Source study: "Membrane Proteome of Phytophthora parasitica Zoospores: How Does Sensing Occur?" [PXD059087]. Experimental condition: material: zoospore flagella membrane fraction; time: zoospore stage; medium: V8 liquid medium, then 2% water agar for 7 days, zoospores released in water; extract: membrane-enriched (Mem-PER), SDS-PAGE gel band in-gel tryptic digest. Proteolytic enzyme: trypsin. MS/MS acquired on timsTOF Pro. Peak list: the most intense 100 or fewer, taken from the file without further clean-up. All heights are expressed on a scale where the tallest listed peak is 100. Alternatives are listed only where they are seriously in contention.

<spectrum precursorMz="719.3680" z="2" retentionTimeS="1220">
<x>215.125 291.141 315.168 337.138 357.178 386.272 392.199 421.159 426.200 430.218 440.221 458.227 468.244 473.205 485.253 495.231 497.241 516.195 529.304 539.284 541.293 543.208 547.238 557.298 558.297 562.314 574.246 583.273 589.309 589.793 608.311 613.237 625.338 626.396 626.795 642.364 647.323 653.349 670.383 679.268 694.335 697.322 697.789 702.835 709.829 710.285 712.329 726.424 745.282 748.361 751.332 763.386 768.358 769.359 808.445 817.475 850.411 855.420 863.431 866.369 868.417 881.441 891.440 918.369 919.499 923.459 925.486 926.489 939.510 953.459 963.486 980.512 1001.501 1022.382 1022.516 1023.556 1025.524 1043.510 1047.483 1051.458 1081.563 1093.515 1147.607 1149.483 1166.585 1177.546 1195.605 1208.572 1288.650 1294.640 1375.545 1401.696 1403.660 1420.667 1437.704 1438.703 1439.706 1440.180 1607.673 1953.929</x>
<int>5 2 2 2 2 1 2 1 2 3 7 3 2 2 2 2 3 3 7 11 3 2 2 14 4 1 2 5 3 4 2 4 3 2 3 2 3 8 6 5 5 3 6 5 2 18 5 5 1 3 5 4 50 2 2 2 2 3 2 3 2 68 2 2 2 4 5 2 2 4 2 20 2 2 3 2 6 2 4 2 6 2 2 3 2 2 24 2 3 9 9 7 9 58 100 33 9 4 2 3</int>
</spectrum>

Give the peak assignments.
m/z 583.273: y5
m/z 768.358: y7 +GQ
m/z 881.441: y8 +L
m/z 980.512: y9 +V
m/z 1081.563: y10 +T
m/z 1195.605: y11 +N
m/z 357.178: b3 +LEN
m/z 458.227: b4 +T
m/z 557.298: b5 +V
m/z 670.383: b6 +L
m/z 751.332: y7-NH3
m/z 863.431: y8-H2O
m/z 963.486: y9-NH3
m/z 589.793: y11-NH3^2
m/z 440.221: b4-H2O
m/z 539.284: b5-H2O
m/z 653.349: b6-NH3
m/z 1001.501: b9-NH3
m/z 529.304: a5
m/z 315.168: int NTV
m/z 558.297: b5 M+1
m/z 769.359: y7 M+1

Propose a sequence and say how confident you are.
LENTVLGQYEGSK
Match confidence: 99%

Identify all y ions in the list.
y5, y7, y8, y9, y10 and y11.

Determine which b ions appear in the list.
b3, b4, b5 and b6.